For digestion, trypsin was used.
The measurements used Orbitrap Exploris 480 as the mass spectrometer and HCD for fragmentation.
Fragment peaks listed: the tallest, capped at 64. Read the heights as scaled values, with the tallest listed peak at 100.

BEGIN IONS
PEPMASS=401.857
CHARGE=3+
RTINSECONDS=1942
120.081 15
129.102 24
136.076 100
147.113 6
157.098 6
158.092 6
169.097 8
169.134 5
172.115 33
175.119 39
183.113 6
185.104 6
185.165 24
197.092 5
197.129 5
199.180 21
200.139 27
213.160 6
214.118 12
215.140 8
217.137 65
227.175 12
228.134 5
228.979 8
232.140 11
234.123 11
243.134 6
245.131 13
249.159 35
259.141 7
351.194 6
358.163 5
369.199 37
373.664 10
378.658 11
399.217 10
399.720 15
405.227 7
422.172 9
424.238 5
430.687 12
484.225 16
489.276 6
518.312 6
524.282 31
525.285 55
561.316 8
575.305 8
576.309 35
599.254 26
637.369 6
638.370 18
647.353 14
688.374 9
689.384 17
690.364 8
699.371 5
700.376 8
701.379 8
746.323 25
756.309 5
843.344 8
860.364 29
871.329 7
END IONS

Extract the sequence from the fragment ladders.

The precursor, m/z 401.857 with charge state 3+, has neutral mass 1202.549 Da.

Start at 19.018 (water plus a proton) and follow the y series from the C-terminus:
y1 175.119: +156.101 = R
y2 232.140: +57.021 = G
y3 369.199: +137.059 = H
y4 484.225: +115.026 = D
y5 599.254: +115.029 = D
y6 746.323: +147.069 = F
y7 860.364: +114.041 = N
Spacing between the final y ion and MH+: 343.19 = a gap, not read here

These singly charged ions give only part of the sequence: [343.19 Da]NFDDHGR.

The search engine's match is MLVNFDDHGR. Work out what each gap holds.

343.19 Da is MLV, whose residues add up to 343.193.
The peptide's calculated mass is 1202.550 Da.

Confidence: near certain, 99%
Annotated peaks: 217.137 a2; 175.119 y1; 369.199 y3; 860.364 y7; 599.254 y5; 746.323 y6; 484.225 y4; 120.081 immonium F; 245.131 b2; 430.687 y7^2+; 232.140 y2; 373.664 y6^2+; 422.172 y7-17^2+; 843.344 y7-17; 185.104 y3^2+; 158.092 y1-17